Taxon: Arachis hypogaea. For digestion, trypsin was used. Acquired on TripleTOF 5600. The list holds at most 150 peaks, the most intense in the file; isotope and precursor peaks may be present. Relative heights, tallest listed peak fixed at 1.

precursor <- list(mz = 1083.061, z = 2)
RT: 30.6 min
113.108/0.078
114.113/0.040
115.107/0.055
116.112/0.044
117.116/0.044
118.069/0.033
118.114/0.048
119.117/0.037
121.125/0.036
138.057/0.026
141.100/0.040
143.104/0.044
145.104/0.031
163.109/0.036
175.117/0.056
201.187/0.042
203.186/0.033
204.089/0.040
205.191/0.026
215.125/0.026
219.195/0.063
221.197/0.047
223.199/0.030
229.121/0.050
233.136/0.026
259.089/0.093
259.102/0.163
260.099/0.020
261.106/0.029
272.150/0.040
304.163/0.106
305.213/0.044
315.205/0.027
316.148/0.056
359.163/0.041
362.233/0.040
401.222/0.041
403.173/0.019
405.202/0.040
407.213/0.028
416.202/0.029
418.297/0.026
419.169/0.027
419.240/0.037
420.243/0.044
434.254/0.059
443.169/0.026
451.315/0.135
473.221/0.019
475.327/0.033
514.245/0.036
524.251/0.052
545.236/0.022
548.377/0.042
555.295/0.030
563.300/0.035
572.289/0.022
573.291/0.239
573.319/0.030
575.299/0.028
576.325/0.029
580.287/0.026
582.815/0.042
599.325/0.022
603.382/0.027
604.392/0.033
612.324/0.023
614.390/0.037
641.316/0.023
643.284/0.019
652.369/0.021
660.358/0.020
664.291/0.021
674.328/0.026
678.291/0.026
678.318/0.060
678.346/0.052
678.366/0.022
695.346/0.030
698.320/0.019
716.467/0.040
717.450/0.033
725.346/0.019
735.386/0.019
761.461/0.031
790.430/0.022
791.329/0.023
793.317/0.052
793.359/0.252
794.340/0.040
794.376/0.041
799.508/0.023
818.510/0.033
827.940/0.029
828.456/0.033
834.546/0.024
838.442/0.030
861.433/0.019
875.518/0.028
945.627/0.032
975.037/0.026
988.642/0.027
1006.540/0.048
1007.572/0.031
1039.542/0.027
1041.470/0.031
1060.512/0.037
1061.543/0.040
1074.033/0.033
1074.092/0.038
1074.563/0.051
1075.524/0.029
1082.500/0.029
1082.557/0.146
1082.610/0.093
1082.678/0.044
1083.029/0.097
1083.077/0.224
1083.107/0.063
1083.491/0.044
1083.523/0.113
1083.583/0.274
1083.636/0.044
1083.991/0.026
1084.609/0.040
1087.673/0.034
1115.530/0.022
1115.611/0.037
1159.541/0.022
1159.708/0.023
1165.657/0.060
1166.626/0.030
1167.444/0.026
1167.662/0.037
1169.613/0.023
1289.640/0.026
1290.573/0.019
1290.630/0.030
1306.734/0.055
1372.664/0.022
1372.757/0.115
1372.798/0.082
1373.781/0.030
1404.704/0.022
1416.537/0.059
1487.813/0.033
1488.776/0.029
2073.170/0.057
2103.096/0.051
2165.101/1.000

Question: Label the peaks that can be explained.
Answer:
113.108 tag reporter
114.113 tag reporter
115.107 tag reporter
116.112 tag reporter
117.116 tag reporter
118.114 tag reporter
119.117 tag reporter
305.213 intact tag
434.254 b1
451.315 y1
563.300 b2
614.390 y2
678.318 b3
678.366 y9-NH3(2+)
735.386 y10-H2O(2+)
761.461 y3
793.359 b4
1006.540 y5
1060.512 b7
1074.033 precursor-H2O(2+)
1074.563 precursor-NH3(2+)
1290.630 b9
1372.757 y9
1487.813 y10

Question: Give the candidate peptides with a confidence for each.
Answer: (+304.21)-EEDDPGLVMNFYK(+304.21) (0.99)

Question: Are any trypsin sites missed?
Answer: It has none.

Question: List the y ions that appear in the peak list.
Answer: y1, y2, y3, y5, y9 and y10.

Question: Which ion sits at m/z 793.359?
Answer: m/z 793.359 is due to b4, that is, the first 4 residues (EEDD), charge 1+.